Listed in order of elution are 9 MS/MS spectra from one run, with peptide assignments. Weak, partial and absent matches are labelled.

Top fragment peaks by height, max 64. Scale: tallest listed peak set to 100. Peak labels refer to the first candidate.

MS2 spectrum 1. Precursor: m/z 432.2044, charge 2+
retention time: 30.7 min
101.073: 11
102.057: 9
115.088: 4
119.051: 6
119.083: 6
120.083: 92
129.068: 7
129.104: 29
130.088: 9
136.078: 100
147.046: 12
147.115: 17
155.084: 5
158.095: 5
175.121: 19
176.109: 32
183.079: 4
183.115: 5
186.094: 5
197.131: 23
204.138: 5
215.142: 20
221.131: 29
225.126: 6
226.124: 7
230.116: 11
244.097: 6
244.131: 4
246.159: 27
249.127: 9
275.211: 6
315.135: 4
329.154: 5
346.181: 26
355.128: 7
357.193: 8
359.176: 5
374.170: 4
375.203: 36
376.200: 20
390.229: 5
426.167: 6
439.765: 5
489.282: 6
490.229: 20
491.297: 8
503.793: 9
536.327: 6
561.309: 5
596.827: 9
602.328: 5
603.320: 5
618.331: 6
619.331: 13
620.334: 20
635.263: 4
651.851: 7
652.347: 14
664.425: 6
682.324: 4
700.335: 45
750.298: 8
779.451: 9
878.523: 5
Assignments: 175.121 y(1); 246.159 y(2); 375.203 y(3); 490.229 y(4); 603.320 y(5); 700.335 y(6); 158.095 y(1)-NH3; 357.193 y(3)-H2O; 682.324 y(6)-H2O; 346.181 a(3); 102.057 immonium E; 136.078 immonium Y
What it could be:
- YN(-17.03)IDEAR - 75%

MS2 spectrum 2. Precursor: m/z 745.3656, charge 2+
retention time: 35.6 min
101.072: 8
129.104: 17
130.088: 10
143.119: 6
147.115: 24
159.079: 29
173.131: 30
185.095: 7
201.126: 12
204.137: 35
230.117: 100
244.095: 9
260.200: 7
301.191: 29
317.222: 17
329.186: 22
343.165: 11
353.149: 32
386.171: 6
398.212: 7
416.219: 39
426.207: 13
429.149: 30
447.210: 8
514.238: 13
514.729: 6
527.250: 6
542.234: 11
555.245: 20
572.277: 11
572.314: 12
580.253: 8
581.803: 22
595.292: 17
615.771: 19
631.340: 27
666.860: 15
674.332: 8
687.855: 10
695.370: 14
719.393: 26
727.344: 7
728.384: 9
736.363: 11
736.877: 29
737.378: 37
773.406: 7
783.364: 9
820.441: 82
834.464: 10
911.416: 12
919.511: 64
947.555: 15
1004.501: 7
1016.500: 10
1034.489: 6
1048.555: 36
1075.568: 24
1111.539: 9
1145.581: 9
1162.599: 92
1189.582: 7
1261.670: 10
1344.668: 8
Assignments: 147.115 y(1); 260.200 y(2); 728.384 y(6); 1004.501 y(8); 687.855 y(12)^2; 514.729 b(9)^2; 580.253 b(10)^2; 615.771 b(11)^2; 129.104 y(1)-H2O; 130.088 y(1)-NH3; 736.363 precursor-H2O^2; 101.072 immonium Q
What it could be:
- N(+0.98)GGQKFEHEMAIK - 85%
Bonds covered: 7 of 12

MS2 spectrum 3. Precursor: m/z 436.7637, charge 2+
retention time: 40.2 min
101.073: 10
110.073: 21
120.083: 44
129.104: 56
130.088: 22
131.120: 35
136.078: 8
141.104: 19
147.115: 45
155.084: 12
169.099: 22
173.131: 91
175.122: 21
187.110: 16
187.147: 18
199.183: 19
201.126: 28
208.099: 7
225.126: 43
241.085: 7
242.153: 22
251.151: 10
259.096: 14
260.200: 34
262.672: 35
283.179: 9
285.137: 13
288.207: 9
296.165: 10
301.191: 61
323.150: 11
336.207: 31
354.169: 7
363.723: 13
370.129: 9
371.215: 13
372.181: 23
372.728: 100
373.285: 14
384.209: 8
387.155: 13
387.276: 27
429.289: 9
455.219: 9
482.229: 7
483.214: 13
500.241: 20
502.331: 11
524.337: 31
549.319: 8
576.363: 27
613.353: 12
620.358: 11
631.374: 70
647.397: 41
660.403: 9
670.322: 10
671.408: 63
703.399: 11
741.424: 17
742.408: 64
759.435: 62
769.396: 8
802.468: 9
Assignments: 147.115 y(1); 260.200 y(2); 373.285 y(3); 502.331 y(4); 631.374 y(5); 759.435 y(6); 242.153 b(2); 500.241 b(4); 129.104 y(1)-H2O; 130.088 y(1)-NH3; 741.424 y(6)-H2O; 742.408 y(6)-NH3; 371.215 y(6)-H2O^2; 225.126 b(2)-NH3; 354.169 b(3)-NH3; 482.229 b(4)-H2O; 483.214 b(4)-NH3; 372.181 int EEI; 387.155 int QEE; 101.073 immonium Q
What it could be:
- IQEEIIK - 99%
Bonds covered: 6 of 6

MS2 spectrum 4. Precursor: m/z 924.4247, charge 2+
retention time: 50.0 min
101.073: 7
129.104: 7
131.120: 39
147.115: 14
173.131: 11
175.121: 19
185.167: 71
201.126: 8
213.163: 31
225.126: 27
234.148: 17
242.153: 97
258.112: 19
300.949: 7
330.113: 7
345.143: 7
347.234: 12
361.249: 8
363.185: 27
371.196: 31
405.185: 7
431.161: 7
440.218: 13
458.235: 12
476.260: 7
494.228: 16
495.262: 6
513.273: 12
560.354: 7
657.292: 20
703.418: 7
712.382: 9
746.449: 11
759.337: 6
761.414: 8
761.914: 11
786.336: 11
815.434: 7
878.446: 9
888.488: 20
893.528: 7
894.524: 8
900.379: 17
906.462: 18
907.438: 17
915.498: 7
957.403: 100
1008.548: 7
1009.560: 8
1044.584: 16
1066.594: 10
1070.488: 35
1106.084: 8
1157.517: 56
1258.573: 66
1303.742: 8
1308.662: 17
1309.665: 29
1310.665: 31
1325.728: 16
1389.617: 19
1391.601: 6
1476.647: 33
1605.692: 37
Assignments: 175.121 y(1); 363.185 y(3); 494.228 y(4); 657.292 y(5); 786.336 y(6); 900.379 y(7); 957.403 y(8); 1070.488 y(9); 1157.517 y(10); 1258.573 y(11); 1389.617 y(12); 1476.647 y(13); 1605.692 y(14); 242.153 b(2); 371.196 b(3); 458.235 b(4); 225.126 b(2)-NH3; 440.218 b(4)-H2O; 759.337 b(7)-H2O; 173.131 int SL-CO; 201.126 int SL; 258.112 int QE; 345.143 int QES; 101.073 immonium Q
What it could be:
- LQESMTSLGNEYMGMR isolated at M+1 - 99%
Bonds covered: 13 of 15

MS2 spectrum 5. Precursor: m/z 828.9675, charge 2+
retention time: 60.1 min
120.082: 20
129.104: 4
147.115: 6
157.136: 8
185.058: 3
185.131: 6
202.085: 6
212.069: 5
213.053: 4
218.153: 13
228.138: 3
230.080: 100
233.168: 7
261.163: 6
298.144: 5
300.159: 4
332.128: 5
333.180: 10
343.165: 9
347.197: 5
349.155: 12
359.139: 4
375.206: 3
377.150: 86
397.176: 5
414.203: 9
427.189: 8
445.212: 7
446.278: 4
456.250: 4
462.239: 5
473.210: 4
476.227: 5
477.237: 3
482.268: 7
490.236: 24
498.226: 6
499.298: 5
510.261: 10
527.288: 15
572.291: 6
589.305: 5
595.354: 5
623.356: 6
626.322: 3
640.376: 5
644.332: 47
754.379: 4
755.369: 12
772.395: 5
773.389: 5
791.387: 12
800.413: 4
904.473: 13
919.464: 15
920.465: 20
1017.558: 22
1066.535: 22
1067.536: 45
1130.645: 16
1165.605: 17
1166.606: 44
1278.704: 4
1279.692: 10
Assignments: 147.115 y(1); 218.153 y(2); 333.180 y(3); 791.387 y(7); 904.473 y(8); 1017.558 y(9); 1130.645 y(10); 185.131 b(2); 300.159 b(3); 414.203 b(4); 527.288 b(5); 640.376 b(6); 129.104 y(1)-H2O; 397.176 b(4)-NH3; 510.261 b(5)-NH3; 157.136 a(2)
What it could be:
- ALDNLIILSEEIN(+0.98)AK - 99%
Bonds covered: 10 of 14

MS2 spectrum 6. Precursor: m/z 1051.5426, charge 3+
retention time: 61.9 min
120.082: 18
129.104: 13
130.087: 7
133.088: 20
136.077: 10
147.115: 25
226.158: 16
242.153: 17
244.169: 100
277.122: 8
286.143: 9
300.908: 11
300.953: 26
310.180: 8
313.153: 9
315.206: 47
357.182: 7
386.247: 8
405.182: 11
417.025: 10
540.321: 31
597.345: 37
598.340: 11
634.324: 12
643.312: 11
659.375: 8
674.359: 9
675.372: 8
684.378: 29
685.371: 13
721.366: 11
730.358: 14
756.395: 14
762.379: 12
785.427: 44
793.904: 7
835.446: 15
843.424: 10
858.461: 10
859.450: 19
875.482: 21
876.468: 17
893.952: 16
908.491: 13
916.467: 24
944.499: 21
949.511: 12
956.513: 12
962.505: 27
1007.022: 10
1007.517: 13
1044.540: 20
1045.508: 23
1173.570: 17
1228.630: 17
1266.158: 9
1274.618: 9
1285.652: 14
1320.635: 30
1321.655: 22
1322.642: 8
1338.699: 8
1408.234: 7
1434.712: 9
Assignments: 147.115 y(1); 244.169 y(2); 315.206 y(3); 386.247 y(4); 540.321 y(6); 597.345 y(7); 684.378 y(8); 785.427 y(9); 916.467 y(10); 1044.540 y(11); 1173.570 y(12); 1320.635 y(13); 242.153 b(2); 634.324 b(6); 762.379 b(7); 875.482 b(8); 962.505 b(9); 129.104 y(1)-H2O; 130.087 y(1)-NH3; 226.158 y(2)-H2O; 944.499 b(9)-H2O; 277.122 int FE; 313.153 int PSQ; 405.182 int FEQ; 643.312 int PSQTTQ; 120.082 immonium F; 136.077 immonium Y
What it could be:
- LQAGTYQLSPSQTTQLIFEQMTSGPGAAPK isolated at M+2 - 90%
- LQAGTYQLSPSQTTQ(+0.98)LIFEQMTSGPGAAPK isolated at M+1 - 5%
Deamidation and a 13C precursor both add about 1 Da.
Bonds covered: 17 of 29

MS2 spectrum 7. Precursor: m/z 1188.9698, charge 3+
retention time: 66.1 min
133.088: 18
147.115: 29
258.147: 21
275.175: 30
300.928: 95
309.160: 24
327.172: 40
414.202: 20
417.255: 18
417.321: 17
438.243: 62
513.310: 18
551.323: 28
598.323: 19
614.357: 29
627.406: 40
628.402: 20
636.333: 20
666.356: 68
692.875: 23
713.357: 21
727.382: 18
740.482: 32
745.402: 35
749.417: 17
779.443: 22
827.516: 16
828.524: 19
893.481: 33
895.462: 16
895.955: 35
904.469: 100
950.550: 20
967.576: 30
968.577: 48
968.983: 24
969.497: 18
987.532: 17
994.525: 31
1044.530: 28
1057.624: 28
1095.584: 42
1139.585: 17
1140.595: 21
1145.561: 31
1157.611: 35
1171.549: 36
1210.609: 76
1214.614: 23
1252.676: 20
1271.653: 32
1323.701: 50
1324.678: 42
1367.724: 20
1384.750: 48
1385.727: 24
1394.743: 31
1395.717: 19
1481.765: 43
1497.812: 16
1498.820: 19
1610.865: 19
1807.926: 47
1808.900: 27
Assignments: 147.115 y(1); 275.175 y(2); 438.243 y(3); 551.323 y(4); 666.356 y(5); 779.443 y(6); 893.481 y(7); 994.525 y(8); 1095.584 y(9); 1210.609 y(10); 1323.701 y(11); 1394.743 y(12); 1481.765 y(13); 614.357 b(6); 745.402 b(7); 1044.530 b(10); 1157.611 b(11); 1214.614 b(12); 1271.653 b(13); 1384.750 b(14); 1497.812 b(15); 258.147 y(2)-NH3; 727.382 b(7)-H2O; 1139.585 b(11)-H2O; 1140.595 b(11)-NH3; 1367.724 b(14)-NH3; 1498.820 b(15) isotope
What it could be:
- TALTNLMGQNLGGLIIEP(+15.99)TQSALDTTNIDLYQK isolated at M+2 - 99%
Bonds covered: 21 of 32

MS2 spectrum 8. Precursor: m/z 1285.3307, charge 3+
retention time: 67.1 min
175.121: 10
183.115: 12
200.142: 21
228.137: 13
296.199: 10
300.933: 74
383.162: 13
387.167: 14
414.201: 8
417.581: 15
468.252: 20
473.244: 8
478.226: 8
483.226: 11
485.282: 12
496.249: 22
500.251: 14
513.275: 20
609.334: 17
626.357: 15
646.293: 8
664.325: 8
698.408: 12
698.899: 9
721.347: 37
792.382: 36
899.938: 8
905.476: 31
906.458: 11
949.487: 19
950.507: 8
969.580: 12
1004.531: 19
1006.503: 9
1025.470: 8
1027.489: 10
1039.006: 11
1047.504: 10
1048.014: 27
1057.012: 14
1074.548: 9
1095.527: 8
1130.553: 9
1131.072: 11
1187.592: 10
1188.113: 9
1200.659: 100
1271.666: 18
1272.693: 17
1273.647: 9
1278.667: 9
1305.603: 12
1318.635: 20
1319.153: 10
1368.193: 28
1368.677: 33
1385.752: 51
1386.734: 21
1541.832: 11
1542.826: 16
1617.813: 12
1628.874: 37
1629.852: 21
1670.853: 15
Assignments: 478.226 y(4); 664.325 y(6); 721.347 y(7); 792.382 y(8); 905.476 y(9); 1004.531 y(10); 1200.659 y(12); 1385.752 y(14); 1541.832 y(16); 1628.874 y(17); 228.137 b(2); 513.275 b(5); 626.357 b(6); 1318.635 b(12); 899.938 b(16)^2; 1006.503 b(18)^2; 1057.012 b(19)^2; 383.162 b(4)-NH3; 496.249 b(5)-NH3; 609.334 b(6)-NH3; 1048.014 b(19)-H2O^2; 1319.153 b(25)-NH3^2; 200.142 a(2); 296.199 int PVV; 1542.826 y(16) isotope
What it could be:
- QVDGIIFMGN(+0.98)ELDHEVVNTISGVNAPVVLAGSVDSEK - 55%
- QVDGIIFMGNELDHEVVNTISGVNAPVVLAGSVDSEK isolated at M+1 - 25%
- QVDGIIFMGNELDHEVVN(+0.98)TISGVNAPVVLAGSVDSEK - 10%
Deamidation and a 13C precursor both add about 1 Da.

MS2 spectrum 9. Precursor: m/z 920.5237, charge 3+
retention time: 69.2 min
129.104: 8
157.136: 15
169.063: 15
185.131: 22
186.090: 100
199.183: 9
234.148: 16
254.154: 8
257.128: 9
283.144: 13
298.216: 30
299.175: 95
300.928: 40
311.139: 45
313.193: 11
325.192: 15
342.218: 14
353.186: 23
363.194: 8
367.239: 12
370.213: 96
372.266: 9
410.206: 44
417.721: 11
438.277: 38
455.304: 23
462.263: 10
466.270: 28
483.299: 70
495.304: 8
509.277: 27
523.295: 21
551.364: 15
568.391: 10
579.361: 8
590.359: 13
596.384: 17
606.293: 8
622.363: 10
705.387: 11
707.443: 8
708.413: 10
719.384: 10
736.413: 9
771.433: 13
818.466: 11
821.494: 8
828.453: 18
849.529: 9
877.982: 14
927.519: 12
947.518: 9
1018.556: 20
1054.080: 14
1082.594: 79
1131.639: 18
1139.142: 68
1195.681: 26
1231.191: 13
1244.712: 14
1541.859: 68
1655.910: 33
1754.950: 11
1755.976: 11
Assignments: 234.148 y(2); 363.194 y(3); 462.263 y(4); 590.359 y(5); 705.387 y(6); 818.466 y(7); 947.518 y(8); 1018.556 y(9); 1131.639 y(10); 1244.712 y(11); 1541.859 y(14); 771.433 y(14)^2; 1655.910 y(15); 828.453 y(15)^2; 877.982 y(16)^2; 927.519 y(17)^2; 1054.080 y(20)^2; 1082.594 y(21)^2; 1139.142 y(22)^2; 1195.681 y(23)^2; 1231.191 y(24)^2; 186.090 b(2); 299.175 b(3); 370.213 b(4); 483.299 b(5); 596.384 b(6); 129.104 y(1)-H2O; 169.063 b(2)-NH3; 353.186 b(4)-NH3; 466.270 b(5)-NH3; 579.361 b(6)-NH3; 342.218 a(4); 455.304 a(5); 568.391 a(6); 157.136 int LA-CO; 185.131 int LA; 298.216 int LAI; 311.139 int GN(-17.03)GV; 313.193 int QLA
What it could be:
- GQLAILGN(-17.03)GVVVNPEALLAEIDKVESK - 70%

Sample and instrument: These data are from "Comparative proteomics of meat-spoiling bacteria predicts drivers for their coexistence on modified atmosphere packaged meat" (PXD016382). The proteins underwent trypsin digestion. Peptides were fragmented with HCD and the spectra were recorded on Q Exactive HF-X.